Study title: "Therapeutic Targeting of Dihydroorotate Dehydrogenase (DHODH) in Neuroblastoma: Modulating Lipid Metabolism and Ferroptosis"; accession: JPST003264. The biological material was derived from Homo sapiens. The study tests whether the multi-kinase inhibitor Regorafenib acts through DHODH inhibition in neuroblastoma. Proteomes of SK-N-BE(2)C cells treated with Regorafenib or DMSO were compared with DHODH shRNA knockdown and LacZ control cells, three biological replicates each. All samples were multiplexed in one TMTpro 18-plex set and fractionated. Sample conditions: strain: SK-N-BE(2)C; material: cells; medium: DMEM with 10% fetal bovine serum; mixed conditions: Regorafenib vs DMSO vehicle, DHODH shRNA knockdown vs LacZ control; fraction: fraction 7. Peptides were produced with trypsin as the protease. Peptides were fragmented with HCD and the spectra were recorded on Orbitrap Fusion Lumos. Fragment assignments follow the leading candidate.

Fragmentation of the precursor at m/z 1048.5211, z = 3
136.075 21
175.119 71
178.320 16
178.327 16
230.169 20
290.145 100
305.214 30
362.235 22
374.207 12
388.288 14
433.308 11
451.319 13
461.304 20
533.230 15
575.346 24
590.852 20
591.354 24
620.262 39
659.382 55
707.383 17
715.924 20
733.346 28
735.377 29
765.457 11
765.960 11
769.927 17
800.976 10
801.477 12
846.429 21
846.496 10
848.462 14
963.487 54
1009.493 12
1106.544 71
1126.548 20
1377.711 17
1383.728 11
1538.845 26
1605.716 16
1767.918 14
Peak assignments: y1 +R 175.119 | y2 +D 290.145 | y5 +GAD 533.230 | y6 +S 620.262 | y7 +I 733.346 | y8 +L 846.429 | y9 +Y 1009.493 | y10 +P 1106.544 | y11 +K[+304.2071] 1538.845 | y11^2 769.927 | y14 +GGD 1767.918 | b1 +[+304.2071]-G 362.235 | b2 +V 461.304 | b3 +N 575.346 | b4 +C[+57.0215] 735.377 | b5 +I 848.462 | b6 +D 963.487 | b7 +Y 1126.548 | b12 1605.716 | a2 433.308 | a4 707.383 | PYL internal 374.207 | Imm-Y 136.075 | cleaved tag 305.214
Best match: [+304.2071]-GVNC[+57.0215]IDYYSGGDK[+304.2071]PYLISGADDR 99%
Mods: a TMTpro tag on the N-terminus, carbamidomethylation on C4 and a TMTpro tag on K13
Measured neutral mass: 3142.541 Da
Order taken from the database: Y8-S9, G10-D12, G19-D21